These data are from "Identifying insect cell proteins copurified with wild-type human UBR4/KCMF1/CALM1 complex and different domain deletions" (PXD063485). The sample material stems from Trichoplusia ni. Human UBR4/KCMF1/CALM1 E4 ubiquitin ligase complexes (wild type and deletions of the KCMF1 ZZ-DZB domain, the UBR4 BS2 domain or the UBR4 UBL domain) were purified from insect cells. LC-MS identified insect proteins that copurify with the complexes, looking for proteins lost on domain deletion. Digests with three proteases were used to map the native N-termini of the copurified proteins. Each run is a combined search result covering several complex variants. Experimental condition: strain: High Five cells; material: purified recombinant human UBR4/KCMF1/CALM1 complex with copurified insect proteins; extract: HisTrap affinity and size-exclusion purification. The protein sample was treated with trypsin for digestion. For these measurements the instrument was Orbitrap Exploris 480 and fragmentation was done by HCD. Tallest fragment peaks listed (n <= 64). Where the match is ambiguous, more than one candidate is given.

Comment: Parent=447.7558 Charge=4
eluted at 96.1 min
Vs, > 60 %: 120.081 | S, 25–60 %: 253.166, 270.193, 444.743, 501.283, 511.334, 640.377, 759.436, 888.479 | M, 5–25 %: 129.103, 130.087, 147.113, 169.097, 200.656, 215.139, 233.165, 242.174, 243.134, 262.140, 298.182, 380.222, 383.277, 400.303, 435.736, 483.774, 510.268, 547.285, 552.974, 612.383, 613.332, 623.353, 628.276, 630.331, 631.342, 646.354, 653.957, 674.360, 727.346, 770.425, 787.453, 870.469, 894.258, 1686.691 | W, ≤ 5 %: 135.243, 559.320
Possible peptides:
1. IRIQEFIELVREDK - 0.99
Modifications: none
Molecular formula: C80H134N22O24
Calculated mass: 1786.9941 Da
Error: -0.0 ppm
Share of listed intensity explained: 81%
Bonds covered: 11 of 13
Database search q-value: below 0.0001
Measured neutral mass: 1786.994 Da
Residues whose order the peaks leave open: I1-R2, R11-E12
Labelled peaks:
  120.081 immonium F
  129.103 y1-H2O
  130.087 y1-NH3
  147.113 y1
  215.139 internal IE-CO
  243.134 internal IE
  253.166 b2-NH3
  262.140 y2
  270.193 b2
  380.222 y6++
  383.277 b3
  435.736 y7-H2O++
  444.743 y7++
  501.283 y8++
  511.334 b4
  547.285 y4
  612.383 a5
  623.353 b5-NH3
  630.331 y10-H2O++
  640.377 b5
  646.354 y5
  759.436 y6
  770.425 b6-NH3
  787.453 b6
  870.469 y7-H2O
  888.479 y7